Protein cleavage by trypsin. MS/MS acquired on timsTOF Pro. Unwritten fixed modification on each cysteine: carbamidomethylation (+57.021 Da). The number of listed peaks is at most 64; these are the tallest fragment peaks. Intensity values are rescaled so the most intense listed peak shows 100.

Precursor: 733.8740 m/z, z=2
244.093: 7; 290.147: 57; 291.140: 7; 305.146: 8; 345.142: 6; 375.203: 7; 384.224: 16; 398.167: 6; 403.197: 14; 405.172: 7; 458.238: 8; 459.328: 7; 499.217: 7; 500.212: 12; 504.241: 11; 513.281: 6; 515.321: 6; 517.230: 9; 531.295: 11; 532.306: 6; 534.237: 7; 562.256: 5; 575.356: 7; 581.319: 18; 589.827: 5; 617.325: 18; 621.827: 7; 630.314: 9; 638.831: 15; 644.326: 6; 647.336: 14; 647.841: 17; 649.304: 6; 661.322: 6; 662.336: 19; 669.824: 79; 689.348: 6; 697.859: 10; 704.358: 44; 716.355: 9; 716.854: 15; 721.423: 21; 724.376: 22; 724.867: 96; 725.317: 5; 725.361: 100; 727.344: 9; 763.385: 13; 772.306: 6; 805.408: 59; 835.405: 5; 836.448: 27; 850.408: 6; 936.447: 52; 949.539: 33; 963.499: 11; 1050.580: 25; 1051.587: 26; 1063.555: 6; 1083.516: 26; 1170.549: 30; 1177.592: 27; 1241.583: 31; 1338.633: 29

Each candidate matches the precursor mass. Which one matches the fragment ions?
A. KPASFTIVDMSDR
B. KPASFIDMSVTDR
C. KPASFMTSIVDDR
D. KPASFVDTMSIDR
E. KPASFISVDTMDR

C, which is KPASFMTSIVDDR.

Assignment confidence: 99%
Labelled peaks:
290.147  y(2)
384.224  b(4)
403.197  PASF internal
405.172  y(3)
504.241  y(4)
513.281  b(5)-H2O
531.295  b(5)
534.237  PASFM internal
617.325  y(5)
644.326  b(6)-H2O
662.336  b(6)
669.824  y(12)++
704.358  y(6)
724.867  prec-H2O++
725.361  prec-NH3++
763.385  b(7)
805.408  y(7)
850.408  b(8)
936.447  y(8)
963.499  b(9)
1083.516  y(9)
1170.549  y(10)
1177.592  b(11)
1241.583  y(11)
1338.633  y(12)